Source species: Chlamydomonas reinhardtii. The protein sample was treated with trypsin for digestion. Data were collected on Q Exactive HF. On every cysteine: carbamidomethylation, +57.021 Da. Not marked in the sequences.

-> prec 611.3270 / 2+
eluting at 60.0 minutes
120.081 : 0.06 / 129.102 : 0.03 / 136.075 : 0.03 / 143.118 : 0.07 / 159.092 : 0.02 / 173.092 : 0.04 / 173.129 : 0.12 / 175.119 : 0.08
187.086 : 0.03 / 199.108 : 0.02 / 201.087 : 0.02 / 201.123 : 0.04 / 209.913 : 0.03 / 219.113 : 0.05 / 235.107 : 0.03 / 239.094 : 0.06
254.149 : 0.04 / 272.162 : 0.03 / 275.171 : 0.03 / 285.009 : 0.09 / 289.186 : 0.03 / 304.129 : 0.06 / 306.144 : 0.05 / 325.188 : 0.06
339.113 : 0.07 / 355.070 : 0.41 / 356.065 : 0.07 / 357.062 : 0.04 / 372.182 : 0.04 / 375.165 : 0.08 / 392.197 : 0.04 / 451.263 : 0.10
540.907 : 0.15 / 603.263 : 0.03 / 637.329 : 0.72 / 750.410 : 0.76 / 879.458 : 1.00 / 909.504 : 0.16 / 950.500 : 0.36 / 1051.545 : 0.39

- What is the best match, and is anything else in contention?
    GITAELGEYLR (confidence 99%)

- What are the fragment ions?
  {"879.458": "y7", "750.410": "y6", "637.329": "y5", "1051.545": "y9", "950.500": "y8", "451.263": "y3", "175.119": "y1", "143.118": "a2", "325.188": "b4-H2O", "254.149": "b3-H2O", "173.092": "internal TA", "272.162": "b3", "136.075": "Y immonium", "201.087": "internal AE"}

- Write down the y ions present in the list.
  y1, y3, y5, y6, y7, y8 and y9.

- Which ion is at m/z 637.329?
  What appears at m/z 637.329 is y5, namely the last 5 residues (GEYLR), charge 1+.